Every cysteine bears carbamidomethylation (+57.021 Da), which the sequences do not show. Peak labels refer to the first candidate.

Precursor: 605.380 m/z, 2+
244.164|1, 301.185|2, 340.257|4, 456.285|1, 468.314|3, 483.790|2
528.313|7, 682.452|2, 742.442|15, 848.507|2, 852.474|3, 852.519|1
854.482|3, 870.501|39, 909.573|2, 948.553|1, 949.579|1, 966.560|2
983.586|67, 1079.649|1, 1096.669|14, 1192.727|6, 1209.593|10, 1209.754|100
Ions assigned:
* 244.16 = y2
* 301.19 = y3
* 528.31 = y5
* 742.44 = y6
* 870.50 = y7
* 983.59 = y8
* 1096.67 = y9
* 340.26 = b3
* 468.31 = b4
* 682.45 = b5
* 909.57 = b7
* 966.56 = y8-NH3
* 1079.65 = y9-NH3
* 949.58 = b8-NH3
* 1209.75 = p
Rank 1: ILIQK(hib)NLGPK
Match probability: 0.90
Elemental formula: C56H100N14O15
Calculated mass: 1208.7493 Da
Intensity explained: 90%
Organism: Mus musculus
Order taken from the database: N6-L7, P9-K10

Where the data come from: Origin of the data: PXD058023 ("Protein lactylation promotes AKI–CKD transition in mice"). The biological material was derived from Mus musculus. The sample: material: kidney. The sample was digested using trypsin. The data come from timsTOF Pro. Multiply charged fragments may be listed at their singly charged m/z, since the data were charge-deconvoluted.